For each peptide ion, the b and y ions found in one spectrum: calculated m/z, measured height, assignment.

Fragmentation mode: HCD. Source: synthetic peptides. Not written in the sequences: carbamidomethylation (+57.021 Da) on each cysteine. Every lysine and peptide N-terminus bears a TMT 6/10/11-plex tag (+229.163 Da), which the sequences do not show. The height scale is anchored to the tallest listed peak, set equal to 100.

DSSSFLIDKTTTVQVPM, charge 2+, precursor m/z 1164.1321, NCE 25
247.111 <6> y2
345.197 <2> b1
827.459 <1> b11^2+
866.446 <1> b6
877.982 <4> b12^2+
927.517 <9> b13^2+
979.530 <2> b7
991.546 <25> b14^2+
992.037 <17> y16^2+
1041.080 <100> b15^2+
1089.607 <2> b16^2+
1094.557 <4> b8
1233.707 <2> y9

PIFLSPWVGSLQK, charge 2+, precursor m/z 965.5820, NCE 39
327.223 <7> b1
376.276 <64> y1
440.307 <100> b2
504.334 <41> y2
572.340 <1> y8^2+
587.375 <97> b3
617.418 <17> y3
700.460 <63> b4
704.450 <14> y4
761.472 <47> y5
787.492 <58> b5
860.540 <17> y6
884.544 <1> b6
1046.620 <5> y7
1070.624 <9> b7
1143.672 <43> y8
1169.692 <6> b8
1226.714 <2> b9
1230.704 <19> y9
1313.745 <2> b10
1343.788 <5> y10
1490.857 <3> y11

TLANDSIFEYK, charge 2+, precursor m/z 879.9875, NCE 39
331.218 <84> b1
376.276 <71> y1
444.302 <63> b2
515.339 <43> b3
539.339 <74> y2
629.382 <24> b4
658.340 <4> y9^2+
668.382 <41> y3
744.409 <100> b5
815.450 <60> y4
831.441 <52> b6
928.534 <11> y5
944.525 <32> b7
1015.566 <52> y6
1091.593 <20> b8
1130.593 <14> y7
1220.636 <32> b9
1244.636 <16> y8
1315.673 <13> y9
1383.699 <8> b10
1428.757 <10> y10